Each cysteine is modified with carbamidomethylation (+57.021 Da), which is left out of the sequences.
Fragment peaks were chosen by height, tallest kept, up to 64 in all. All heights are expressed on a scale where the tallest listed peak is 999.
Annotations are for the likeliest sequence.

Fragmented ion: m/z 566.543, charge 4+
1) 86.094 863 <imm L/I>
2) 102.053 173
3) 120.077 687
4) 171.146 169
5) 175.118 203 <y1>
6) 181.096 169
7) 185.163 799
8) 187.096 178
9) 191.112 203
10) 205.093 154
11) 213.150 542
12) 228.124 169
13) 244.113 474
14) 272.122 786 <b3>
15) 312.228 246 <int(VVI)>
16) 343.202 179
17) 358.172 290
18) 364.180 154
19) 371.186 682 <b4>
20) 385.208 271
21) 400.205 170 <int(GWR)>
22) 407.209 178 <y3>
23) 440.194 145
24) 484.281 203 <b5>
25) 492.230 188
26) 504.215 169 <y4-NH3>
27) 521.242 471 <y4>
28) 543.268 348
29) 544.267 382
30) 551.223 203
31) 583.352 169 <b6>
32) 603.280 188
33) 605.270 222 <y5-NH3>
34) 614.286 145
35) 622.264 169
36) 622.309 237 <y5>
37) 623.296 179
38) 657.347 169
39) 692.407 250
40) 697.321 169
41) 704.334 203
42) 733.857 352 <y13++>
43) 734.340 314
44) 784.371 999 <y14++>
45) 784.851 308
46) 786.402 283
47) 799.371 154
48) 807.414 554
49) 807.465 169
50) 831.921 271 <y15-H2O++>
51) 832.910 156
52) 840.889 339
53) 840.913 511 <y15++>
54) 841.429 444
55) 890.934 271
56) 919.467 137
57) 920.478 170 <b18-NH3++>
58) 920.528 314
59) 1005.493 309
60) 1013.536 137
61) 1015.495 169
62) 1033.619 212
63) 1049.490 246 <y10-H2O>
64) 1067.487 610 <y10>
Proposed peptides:
1. GDVVIVLTGWRPGSGFTNTMR (prob. 0.99)
Modifications: none; Elemental formula: C100H159N29O29S; Monoisotopic mass: 2262.1579 Da; Intensity explained: 40%; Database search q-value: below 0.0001; From protein: Pyruvate kinase PKM (PKM, P14618); Observed mass: 2262.143 Da

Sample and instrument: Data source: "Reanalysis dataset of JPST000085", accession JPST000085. Taxon: Homo sapiens. The sample: strain: 585A1 induced pluripotent stem cell line; material: cells. The sample was digested using trypsin. The mass spectrometer was TripleTOF 5600.